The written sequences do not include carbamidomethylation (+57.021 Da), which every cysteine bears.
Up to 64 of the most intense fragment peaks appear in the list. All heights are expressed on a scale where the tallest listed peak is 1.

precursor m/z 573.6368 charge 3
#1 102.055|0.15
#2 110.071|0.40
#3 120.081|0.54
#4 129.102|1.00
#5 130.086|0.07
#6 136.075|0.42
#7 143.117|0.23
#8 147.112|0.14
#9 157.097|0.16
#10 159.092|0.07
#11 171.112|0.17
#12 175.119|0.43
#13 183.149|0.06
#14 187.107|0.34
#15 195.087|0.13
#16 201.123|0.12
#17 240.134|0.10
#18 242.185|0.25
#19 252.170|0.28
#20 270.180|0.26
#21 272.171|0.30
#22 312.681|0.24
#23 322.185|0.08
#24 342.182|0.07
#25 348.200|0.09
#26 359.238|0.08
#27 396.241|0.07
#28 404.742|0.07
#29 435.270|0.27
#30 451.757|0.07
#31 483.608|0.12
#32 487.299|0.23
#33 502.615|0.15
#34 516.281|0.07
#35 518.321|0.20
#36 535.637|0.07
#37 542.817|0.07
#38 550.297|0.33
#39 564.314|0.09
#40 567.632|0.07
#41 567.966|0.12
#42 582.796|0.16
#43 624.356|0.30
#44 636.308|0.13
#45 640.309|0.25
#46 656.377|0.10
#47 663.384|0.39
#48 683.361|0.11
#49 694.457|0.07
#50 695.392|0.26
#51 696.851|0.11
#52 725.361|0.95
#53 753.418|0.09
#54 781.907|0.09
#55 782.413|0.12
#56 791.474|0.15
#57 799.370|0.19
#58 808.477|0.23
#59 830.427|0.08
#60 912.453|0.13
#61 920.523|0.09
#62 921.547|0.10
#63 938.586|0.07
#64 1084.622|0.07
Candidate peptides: {"(+27.99)-KIGLDDEEKLDLFR": "85%", "other": "15%"}
Mods: formylation on the N-terminus; Molecular formula: C76H123N19O26; Monoisotopic mass: 1717.8887 Da; Mass error: -0.1 ppm; Backbone bonds with an ion: 12 of 13; Protein match: Unconventional myosin-VI (MYO6, Q9UM54); Position in protein: 326-339; Order not fixed by the main ion series: D6-E7
Peak identities:
#1 102.055|0.15 [E immonium]
#2 110.071|0.40 [none]
#3 120.081|0.54 [F immonium]
#4 129.102|1.00 [a1]
#5 130.086|0.07 [none]
#6 136.075|0.42 [none]
#7 143.117|0.23 [IG-CO internal]
#8 147.112|0.14 [none]
#9 157.097|0.16 [b1]
#10 159.092|0.07 [none]
#11 171.112|0.17 [IG internal]
#12 175.119|0.43 [y1]
#13 183.149|0.06 [none]
#14 187.107|0.34 [none]
#15 195.087|0.13 [none]
#16 201.123|0.12 [none]
#17 240.134|0.10 [none]
#18 242.185|0.25 [a2]
#19 252.170|0.28 [b2-H2O]
#20 270.180|0.26 [b2]
#21 272.171|0.30 [none]
#22 312.681|0.24 [none]
#23 322.185|0.08 [y2]
#24 342.182|0.07 [none]
#25 348.200|0.09 [none]
#26 359.238|0.08 [none]
#27 396.241|0.07 [y6^2]
#28 404.742|0.07 [none]
#29 435.270|0.27 [y3]
#30 451.757|0.07 [y7-H2O^2]
#31 483.608|0.12 [none]
#32 487.299|0.23 [none]
#33 502.615|0.15 [none]
#34 516.281|0.07 [y8-H2O^2]
#35 518.321|0.20 [none]
#36 535.637|0.07 [none]
#37 542.817|0.07 [none]
#38 550.297|0.33 [y4]
#39 564.314|0.09 [none]
#40 567.632|0.07 [p-H2O^3]
#41 567.966|0.12 [p-H2O^3+i]
#42 582.796|0.16 [y9^2]
#43 624.356|0.30 [none]
#44 636.308|0.13 [none]
#45 640.309|0.25 [y10^2]
#46 656.377|0.10 [none]
#47 663.384|0.39 [y5]
#48 683.361|0.11 [none]
#49 694.457|0.07 [none]
#50 695.392|0.26 [none]
#51 696.851|0.11 [y11^2]
#52 725.361|0.95 [y12^2]
#53 753.418|0.09 [none]
#54 781.907|0.09 [y13^2]
#55 782.413|0.12 [y13^2+i]
#56 791.474|0.15 [y6]
#57 799.370|0.19 [none]
#58 808.477|0.23 [none]
#59 830.427|0.08 [none]
#60 912.453|0.13 [none]
#61 920.523|0.09 [y7]
#62 921.547|0.10 [none]
#63 938.586|0.07 [none]
#64 1084.622|0.07 [none]

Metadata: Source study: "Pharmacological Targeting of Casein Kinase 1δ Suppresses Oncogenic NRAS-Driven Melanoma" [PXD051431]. The sample originates from Homo sapiens. Conditions of this sample: material: cells; treatment: bait: FLAG-S-USP46; extract: tandem affinity purification (anti-FLAG then S-protein). The digest was prepared with trypsin. Fragmentation was carried out by HCD, with Q Exactive as the instrument.